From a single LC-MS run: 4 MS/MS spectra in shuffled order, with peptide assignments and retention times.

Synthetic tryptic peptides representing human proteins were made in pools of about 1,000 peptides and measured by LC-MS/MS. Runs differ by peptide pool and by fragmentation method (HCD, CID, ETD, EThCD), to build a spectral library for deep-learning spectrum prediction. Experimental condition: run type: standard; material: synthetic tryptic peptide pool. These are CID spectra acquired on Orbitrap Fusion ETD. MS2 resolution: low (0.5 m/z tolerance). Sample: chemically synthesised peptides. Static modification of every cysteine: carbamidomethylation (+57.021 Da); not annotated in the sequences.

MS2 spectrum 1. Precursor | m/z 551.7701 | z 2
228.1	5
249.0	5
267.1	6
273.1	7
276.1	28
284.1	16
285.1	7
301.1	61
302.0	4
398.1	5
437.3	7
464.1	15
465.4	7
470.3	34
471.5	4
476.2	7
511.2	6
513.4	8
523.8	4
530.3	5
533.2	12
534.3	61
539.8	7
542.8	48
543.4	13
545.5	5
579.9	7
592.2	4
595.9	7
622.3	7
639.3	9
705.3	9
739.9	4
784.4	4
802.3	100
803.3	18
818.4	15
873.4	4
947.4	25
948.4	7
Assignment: YHYQLIEH [firm]
Assignments:
mz,ion
267.1,y2-H2O
273.1,a2
284.1,b2-NH3
285.1,y2
301.1,b2
398.1,y3
464.1,b3
470.3,y7++
511.2,y4
542.8,parent-H2O++
592.2,b4
622.3,y5-NH3
639.3,y5
705.3,b5
784.4,y6-H2O
802.3,y6
803.3,y6 M+1
818.4,b6
947.4,b7
948.4,b7 M+1
tR = 25.1 min

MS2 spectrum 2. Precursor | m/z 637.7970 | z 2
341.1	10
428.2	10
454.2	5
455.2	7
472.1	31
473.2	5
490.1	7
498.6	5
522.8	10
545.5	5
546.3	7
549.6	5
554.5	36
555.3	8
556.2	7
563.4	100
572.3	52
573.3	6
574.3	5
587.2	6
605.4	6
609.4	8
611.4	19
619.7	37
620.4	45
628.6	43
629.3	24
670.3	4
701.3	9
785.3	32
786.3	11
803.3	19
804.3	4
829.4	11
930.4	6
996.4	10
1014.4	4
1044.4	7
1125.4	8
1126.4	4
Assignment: ETNTKNDPNEL [firm]
Assignments:
mz,ion
428.2,b4-H2O
454.2,y4-H2O
455.2,y4-NH3
472.1,y4
473.2,y4 M+1
522.8,y9++
546.3,a5
572.3,b10++
574.3,b5
587.2,y5
628.6,parent-H2O++
670.3,b6-H2O
701.3,y6
785.3,b7-H2O
803.3,b7
804.3,b7 M+1
829.4,y7
930.4,y8
996.4,b9-H2O
1014.4,b9
1044.4,y9
1125.4,b10-H2O
tR = 17.0 min

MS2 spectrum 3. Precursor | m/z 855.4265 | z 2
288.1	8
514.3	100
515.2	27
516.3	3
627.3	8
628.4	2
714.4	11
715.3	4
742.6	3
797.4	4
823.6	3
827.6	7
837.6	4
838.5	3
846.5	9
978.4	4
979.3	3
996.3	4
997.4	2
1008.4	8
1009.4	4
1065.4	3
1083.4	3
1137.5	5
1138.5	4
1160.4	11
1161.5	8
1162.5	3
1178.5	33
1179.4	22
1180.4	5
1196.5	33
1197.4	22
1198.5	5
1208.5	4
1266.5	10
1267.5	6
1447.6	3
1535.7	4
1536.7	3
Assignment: GSLSVEEFM(ox)SLPELR [firm]
Assignments:
mz,ion
288.1,y2
514.3,y4
515.2,y4 M+1
627.3,y5
628.4,y5 M+1
714.4,y6
715.3,y6 M+1
846.5,parent-H2O++
978.4,b9-H2O
979.3,b9-H2O M+1
996.3,b9
997.4,b9 M+1
1008.4,y8
1009.4,y8 M+1
1065.4,b10-H2O
1083.4,b10
1137.5,y9
1138.5,y9 M+1
1178.5,b11-H2O
1179.4,b11-H2O M+1
1196.5,b11
1197.4,b11 M+1
1266.5,y10
1267.5,y10 M+1
1535.7,b14
1536.7,b14 M+1
tR = 45.8 min

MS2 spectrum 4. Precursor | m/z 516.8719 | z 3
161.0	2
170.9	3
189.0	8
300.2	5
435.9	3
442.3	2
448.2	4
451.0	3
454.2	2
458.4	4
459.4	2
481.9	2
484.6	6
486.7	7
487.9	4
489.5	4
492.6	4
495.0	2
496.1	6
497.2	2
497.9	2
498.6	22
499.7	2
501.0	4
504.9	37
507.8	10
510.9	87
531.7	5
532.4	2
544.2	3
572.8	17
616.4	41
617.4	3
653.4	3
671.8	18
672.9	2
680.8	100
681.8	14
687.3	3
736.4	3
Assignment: STESGDAFHGEQM(ox)H [firm]
Assignments:
mz,ion
189.0,b2
510.9,parent-H2O+++
544.2,y9++
572.8,y10++
616.4,y11++
671.8,y12-H2O++
680.8,y12++
tR = 13.6 min